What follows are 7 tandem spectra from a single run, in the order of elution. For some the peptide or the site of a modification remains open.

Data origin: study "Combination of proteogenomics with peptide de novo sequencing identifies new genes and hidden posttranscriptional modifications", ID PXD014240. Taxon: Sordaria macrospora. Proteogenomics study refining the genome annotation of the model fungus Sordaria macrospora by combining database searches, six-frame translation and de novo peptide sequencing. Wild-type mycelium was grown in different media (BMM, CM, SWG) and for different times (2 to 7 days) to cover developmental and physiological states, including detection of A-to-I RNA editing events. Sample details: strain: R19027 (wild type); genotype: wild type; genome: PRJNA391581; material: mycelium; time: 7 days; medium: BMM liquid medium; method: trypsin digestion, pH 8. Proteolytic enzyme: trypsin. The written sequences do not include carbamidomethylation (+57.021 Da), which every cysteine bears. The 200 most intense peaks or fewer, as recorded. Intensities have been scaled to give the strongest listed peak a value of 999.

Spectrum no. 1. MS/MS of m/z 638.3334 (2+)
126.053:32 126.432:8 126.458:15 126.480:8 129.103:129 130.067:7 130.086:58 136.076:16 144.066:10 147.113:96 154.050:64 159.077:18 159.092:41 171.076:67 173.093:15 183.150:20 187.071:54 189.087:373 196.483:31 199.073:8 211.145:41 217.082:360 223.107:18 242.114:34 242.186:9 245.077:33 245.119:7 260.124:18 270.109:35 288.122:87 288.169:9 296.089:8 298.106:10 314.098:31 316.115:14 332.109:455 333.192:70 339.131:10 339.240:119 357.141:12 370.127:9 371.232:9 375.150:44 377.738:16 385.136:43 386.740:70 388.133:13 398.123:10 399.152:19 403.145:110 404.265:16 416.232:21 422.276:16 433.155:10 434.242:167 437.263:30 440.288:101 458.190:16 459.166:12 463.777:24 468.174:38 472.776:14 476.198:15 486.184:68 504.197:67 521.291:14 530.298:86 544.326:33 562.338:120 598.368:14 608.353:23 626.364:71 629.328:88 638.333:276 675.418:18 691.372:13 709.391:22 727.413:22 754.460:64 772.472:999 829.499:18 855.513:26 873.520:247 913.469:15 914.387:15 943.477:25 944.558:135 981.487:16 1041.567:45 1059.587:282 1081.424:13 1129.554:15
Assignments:
- y1 +K, 147.113
- y2 +W, 333.192
- y3 +T, 434.242
- y4 +K, 562.338
- y5 +I, 675.418
- y6 +P, 772.472
- y6++, 386.740
- y7 +T, 873.520
- y7++, 437.263
- y8 +A, 944.558
- y8++, 472.776
- y9 +D, 1059.587
- y9++, 530.298
- b2 +SE, 217.082
- b3 +D, 332.109
- b4 +A, 403.145
- b5 +T, 504.197
- b9, 943.477
- b10 +W, 1129.554
- y1-H2O, 129.103
- y1-NH3, 130.086
- y3-H2O, 416.232
- y4-H2O, 544.326
- y6-H2O, 754.460
- y6-H2O++, 377.738
- y7-H2O, 855.513
- y8-H2O++, 463.777
- y9-H2O, 1041.567
- y9-H2O++, 521.291
- b2-H2O, 199.073
- b3-H2O, 314.098
- b4-H2O, 385.136
- b5-H2O, 486.184
- a2, 189.087
- a4, 375.150
- a5, 476.198
- precursor-H2O++, 629.328
- precursor++, 638.333
- internal DA-CO, 159.077
- internal AT, 173.093
- internal PI-CO, 183.150
- internal DA, 187.071
- internal PI, 211.145
- internal IK, 242.186
- internal ED, 245.077
- internal EDA-H2O, 298.106
- internal EDA, 316.115
- internal PIK, 339.240
- internal TPIK, 440.288
- internal PIKTW, 626.364
- W immonium, 159.092
Peptide candidates:
#1 SEDATPIKTWK (prob. 0.99)
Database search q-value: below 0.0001
Measured neutral mass: 1274.652 Da
Peptide ends: one end was not made by the enzyme

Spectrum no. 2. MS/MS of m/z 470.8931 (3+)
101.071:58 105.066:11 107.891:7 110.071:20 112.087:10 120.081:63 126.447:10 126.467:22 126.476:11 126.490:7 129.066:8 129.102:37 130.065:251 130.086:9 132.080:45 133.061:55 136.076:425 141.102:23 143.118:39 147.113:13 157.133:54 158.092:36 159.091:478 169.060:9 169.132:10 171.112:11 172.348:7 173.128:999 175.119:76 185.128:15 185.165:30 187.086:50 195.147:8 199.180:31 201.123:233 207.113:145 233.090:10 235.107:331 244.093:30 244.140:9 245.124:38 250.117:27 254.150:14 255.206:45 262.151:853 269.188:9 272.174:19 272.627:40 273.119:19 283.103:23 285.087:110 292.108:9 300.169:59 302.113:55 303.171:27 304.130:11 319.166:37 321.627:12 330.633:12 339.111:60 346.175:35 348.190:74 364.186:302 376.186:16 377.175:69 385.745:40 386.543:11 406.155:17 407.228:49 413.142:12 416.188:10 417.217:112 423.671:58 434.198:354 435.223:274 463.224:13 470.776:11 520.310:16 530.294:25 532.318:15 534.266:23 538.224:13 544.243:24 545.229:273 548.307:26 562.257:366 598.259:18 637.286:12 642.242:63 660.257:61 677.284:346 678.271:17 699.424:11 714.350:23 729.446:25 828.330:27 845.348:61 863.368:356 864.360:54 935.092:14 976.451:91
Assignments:
- y1 +R, 175.119
- y2 +S, 262.151
- y3 +N(deam), 377.175
- y4 +G, 434.198
- y5 +Q, 562.257
- y6 +D, 677.284
- y7 +W, 863.368
- y8 +I, 976.451
- b2 +SI, 201.123
- b3 +Y, 364.186
- b4 +A, 435.223
- b5 +I, 548.307
- y1-NH3, 158.092
- y2-H2O, 244.140
- y2-NH3, 245.124
- y4-H2O, 416.188
- y5-H2O, 544.243
- y5-NH3, 545.229
- y5-H2O++, 272.627
- y5-NH3++, 273.119
- y6-NH3, 660.257
- y6-NH3++, 330.633
- y7-H2O, 845.348
- y7-NH3++, 423.671
- b3-H2O, 346.175
- b4-H2O, 417.217
- b5-H2O, 530.294
- a2, 173.128
- a4, 407.228
- a5, 520.310
- internal AI-CO, 157.133
- internal AI, 185.128
- internal YA-CO, 207.113
- internal YA, 235.107
- internal DQ, 244.093
- internal IW-CO, 272.174
- internal IW, 300.169
- internal WD, 302.113
- internal IYA, 348.190
- Q immonium, 101.071
- R-NH3 immonium, 112.087
- Y immonium, 136.076
- W immonium, 159.091
Peptide candidates:
#1 SIYAIWDQGN(deam)SR (prob. 0.99)
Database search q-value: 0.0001
Measured neutral mass: 1409.657 Da

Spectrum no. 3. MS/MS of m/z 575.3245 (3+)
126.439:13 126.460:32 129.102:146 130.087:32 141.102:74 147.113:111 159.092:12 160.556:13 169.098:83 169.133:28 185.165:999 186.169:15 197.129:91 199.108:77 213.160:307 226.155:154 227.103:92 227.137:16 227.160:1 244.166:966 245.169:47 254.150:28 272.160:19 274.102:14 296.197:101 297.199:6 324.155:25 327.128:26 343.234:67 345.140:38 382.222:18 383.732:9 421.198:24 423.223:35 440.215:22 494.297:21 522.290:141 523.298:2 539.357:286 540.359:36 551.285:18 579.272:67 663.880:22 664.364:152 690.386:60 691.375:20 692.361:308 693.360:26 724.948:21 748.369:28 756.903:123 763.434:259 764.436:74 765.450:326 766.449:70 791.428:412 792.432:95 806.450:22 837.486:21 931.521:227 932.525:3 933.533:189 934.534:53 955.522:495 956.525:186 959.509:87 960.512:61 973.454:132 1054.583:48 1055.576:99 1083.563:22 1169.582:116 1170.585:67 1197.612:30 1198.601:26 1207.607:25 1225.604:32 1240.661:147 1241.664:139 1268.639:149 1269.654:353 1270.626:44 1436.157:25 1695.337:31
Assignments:
- y1 +K, 147.113
- y2 +P, 244.166
- y3 +V, 343.234
- y5 +PV, 539.357
- y7 +PE, 765.450
- y9 +PA, 933.533
- b2 +LV, 213.160
- b6, 579.272
- b7 +I, 692.361
- b8 +V, 791.428
- b10 +PA, 959.509
- y1-H2O, 129.102
- y1-NH3, 130.087
- y2-H2O, 226.155
- y2-NH3, 227.137
- a2, 185.165
- a7, 664.364
- a8, 763.434
- a10, 931.521
- internal PA-CO, 141.102
- internal PA, 169.098
- internal VP-CO, 169.133
- internal VP, 197.129
- internal PE-CO, 199.108
- internal PE, 227.103
- internal GTI-H2O, 254.150
- internal GTI, 272.160
- internal PVV, 296.197
- internal PEP, 324.155
- internal PEPV, 423.223
- internal PEPVV, 522.290
- a2 isotope, 186.169
- y2-H2O isotope, 227.160
- y2 isotope, 245.169
- internal PVV isotope, 297.199
- internal PEPVV isotope, 523.298
- y5 isotope, 540.359
- b7 isotope, 693.360
- a8 isotope, 764.436
- y7 isotope, 766.449
- b8 isotope, 792.432
- a10 isotope, 932.525
- y9 isotope, 934.534
- b10 isotope, 960.512
Peptide candidates:
#1 LVADGTIVPAPEPVVPK plus a sodium ion in place of a proton (+21.982 Da), site not determined (prob. 0.90)
Measured neutral mass: 1722.952 Da

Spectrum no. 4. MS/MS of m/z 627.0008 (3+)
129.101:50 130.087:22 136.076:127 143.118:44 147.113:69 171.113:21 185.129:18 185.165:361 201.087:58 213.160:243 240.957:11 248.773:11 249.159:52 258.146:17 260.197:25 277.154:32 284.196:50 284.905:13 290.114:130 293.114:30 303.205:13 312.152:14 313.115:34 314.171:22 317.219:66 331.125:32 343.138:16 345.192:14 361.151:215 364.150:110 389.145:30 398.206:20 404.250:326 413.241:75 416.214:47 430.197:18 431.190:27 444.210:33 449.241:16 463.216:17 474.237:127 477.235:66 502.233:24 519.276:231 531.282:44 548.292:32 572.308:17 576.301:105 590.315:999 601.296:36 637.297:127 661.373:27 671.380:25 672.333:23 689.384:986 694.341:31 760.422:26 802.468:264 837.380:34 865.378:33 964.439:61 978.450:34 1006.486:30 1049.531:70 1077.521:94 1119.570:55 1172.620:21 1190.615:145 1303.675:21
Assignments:
- y1 +K, 147.113
- y2 +L, 260.197
- y3 +G, 317.219
- y4 +S, 404.250
- y5 +D, 519.276
- y6 +A, 590.315
- y7++ +V, 345.192
- y8 +L, 802.468
- y11 +N(-nh3)GY, 1119.570
- y13 +LA, 1303.675
- b2 +VL, 213.160
- b3 +A, 284.196
- b4 +E, 413.241
- b5 +Y, 576.301
- b6 +L, 689.384
- b7 +A, 760.422
- b10 +N(-nh3)GY, 1077.521
- b11 +L, 1190.615
- y1-H2O, 129.101
- y1-NH3, 130.087
- y6-H2O, 572.308
- b6-H2O, 671.380
- b11-H2O, 1172.620
- a2, 185.165
- a10, 1049.531
- internal VA-CO, 143.118
- internal VA, 171.113
- internal LA, 185.129
- internal AE, 201.087
- internal YL-CO, 249.159
- internal SGL, 258.146
- internal YL, 277.154
- internal EY, 293.114
- internal LAE, 314.171
- internal ADSG, 331.125
- internal AEY, 364.150
- internal AN(-nh3)GY, 389.145
- internal N(-nh3)GYL, 431.190
- internal LAEY, 477.235
- Y immonium, 136.076
Peptide candidates:
#1 VLAEYLAN(-nh3)GYLVADSGLK (prob. 0.70)
Measured neutral mass: 1877.981 Da

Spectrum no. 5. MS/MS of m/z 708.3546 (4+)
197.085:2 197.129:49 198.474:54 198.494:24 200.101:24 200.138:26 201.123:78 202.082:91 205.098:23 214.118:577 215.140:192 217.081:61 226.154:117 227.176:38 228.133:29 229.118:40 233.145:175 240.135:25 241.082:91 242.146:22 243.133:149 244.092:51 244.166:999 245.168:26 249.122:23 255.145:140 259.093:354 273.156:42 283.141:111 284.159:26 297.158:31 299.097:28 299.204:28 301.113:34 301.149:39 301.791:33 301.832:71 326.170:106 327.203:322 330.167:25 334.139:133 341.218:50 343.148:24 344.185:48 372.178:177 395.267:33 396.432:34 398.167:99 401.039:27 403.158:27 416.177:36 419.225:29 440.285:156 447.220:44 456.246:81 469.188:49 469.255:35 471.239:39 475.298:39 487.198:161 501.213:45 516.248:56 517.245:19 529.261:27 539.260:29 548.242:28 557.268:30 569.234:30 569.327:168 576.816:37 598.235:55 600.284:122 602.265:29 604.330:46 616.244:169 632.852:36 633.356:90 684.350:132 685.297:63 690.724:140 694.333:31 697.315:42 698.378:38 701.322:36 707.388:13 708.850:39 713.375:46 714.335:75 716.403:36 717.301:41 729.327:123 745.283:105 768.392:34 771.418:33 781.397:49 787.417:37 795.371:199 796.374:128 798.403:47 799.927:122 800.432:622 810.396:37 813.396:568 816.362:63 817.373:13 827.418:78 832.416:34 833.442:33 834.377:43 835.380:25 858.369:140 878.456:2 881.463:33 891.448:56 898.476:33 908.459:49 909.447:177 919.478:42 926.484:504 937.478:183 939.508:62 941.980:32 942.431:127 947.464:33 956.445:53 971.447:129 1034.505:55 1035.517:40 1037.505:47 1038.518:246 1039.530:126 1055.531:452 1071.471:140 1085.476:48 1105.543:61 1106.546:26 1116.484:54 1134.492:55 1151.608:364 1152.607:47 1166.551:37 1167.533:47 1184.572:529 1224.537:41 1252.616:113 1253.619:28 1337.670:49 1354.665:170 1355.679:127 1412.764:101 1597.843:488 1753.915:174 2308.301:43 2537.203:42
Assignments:
- y2 +PK, 244.166
- y7, 800.432
- y8 +H, 937.478
- y8++, 469.255
- y9 +T, 1038.518
- y10 +L, 1151.608
- y11++ +I, 632.852
- y14 +GEF, 1597.843
- y16 +GV, 1753.915
- b3 +GGS, 202.082
- b4 +V, 301.149
- b5 +N(deam), 416.177
- b9, 834.377
- b12 +DQG, 1134.492
- y2-H2O, 226.154
- y4-H2O, 440.285
- y8-H2O, 919.478
- b4-H2O, 283.141
- b5-H2O, 398.167
- b12-H2O, 1116.484
- b21-H2O++, 1055.531
- a4, 273.156
- internal GVG, 214.118
- internal DQG, 301.113
- internal GEF, 334.139
- internal GFTL, 419.225
- internal GEFI, 447.220
- internal PNMTI, 557.268
- y2 isotope, 245.168
- b9 isotope, 835.380
- y10 isotope, 1152.607
Peptide candidates:
#1 GGSVN(deam)GFTLDQGVGEFILTHPNMTIPK (prob. 0.85)
Measured neutral mass: 2829.389 Da

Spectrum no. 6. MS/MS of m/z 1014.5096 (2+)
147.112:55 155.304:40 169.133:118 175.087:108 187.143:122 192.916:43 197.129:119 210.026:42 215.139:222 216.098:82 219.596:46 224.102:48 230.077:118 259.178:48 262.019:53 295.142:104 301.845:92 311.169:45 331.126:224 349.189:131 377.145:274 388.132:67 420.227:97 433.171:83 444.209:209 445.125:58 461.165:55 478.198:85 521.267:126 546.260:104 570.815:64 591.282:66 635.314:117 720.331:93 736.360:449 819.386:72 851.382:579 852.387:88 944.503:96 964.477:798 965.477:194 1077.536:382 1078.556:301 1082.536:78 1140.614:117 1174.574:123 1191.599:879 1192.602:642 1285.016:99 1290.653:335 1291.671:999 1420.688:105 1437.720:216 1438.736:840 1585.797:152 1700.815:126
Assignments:
- y1 +K, 147.112
- y2 +W(ox), 349.189
- y3 +A, 420.227
- y4 +T, 521.267
- y5 +N, 635.314
- y6 +T, 736.360
- y7 +D, 851.382
- y8 +L, 964.477
- y9 +L, 1077.536
- y10 +N, 1191.599
- y11 +V, 1290.653
- y12 +F, 1437.720
- b2 +LT, 215.139
- b4 +ND, 444.209
- b5 +F, 591.282
- y10-NH3, 1174.574
- y12-NH3, 1420.688
- b2-H2O, 197.129
- b3-H2O, 311.169
- b6-H2O, 720.331
- a2, 187.143
- internal TN, 216.098
- internal ND, 230.077
- internal FF, 295.142
- internal TND, 331.126
- internal NDF, 377.145
- y7 isotope, 852.387
- y8 isotope, 965.477
- y10 isotope, 1192.602
Peptide candidates:
#1 LTNDFFVNLLDTNTAW(ox)K (prob. 0.90)
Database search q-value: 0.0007
Measured neutral mass: 2027.005 Da

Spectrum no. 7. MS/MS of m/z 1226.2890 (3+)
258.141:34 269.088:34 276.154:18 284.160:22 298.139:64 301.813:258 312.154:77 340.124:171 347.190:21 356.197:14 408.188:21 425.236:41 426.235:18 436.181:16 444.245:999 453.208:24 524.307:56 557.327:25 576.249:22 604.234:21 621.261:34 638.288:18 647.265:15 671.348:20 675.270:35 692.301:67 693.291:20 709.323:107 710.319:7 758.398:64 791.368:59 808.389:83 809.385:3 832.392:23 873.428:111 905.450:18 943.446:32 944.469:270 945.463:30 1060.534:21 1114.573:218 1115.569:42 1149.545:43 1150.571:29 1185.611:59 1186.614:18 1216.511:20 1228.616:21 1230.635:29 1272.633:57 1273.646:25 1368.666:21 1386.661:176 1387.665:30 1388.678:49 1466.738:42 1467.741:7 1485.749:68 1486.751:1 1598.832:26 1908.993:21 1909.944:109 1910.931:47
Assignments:
- y2 +EK, 276.154
- y3 +A, 347.190
- y4 +P, 444.245
- y5 +I, 557.327
- y7 +SN, 758.398
- y8 +D, 873.428
- y9 +A, 944.469
- y11 +GI, 1114.573
- y12 +A, 1185.611
- y13 +S, 1272.633
- y14 +N, 1386.661
- y15 +V, 1485.749
- y16 +L, 1598.832
- b3 +D(-h2o)GN, 269.088
- b4 +A, 340.124
- b5 +I, 453.208
- b7 +NA, 638.288
- b8 +A, 709.323
- b9 +V, 808.389
- b12 +QNV, 1149.545
- y2-H2O, 258.141
- y4-H2O, 426.235
- y14-H2O, 1368.666
- b5-NH3, 436.181
- b7-NH3, 621.261
- b8-NH3, 692.301
- b9-NH3, 791.368
- b13-H2O, 1230.635
- internal PAE, 298.139
- internal PDV, 312.154
- internal PDVL, 425.236
- internal PDVLV, 524.307
- b9 isotope, 809.385
- y11 isotope, 1115.569
- y12 isotope, 1186.614
- y13 isotope, 1273.646
- y14 isotope, 1387.665
- y14 2nd isotope, 1388.678
- y15 isotope, 1486.751
Peptide candidates:
#1 D(-h2o)GNAINAAVQNVVDLYGAPDVLVNSAGIADSNIPAEK (prob. 0.85)
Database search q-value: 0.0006
Measured neutral mass: 3675.845 Da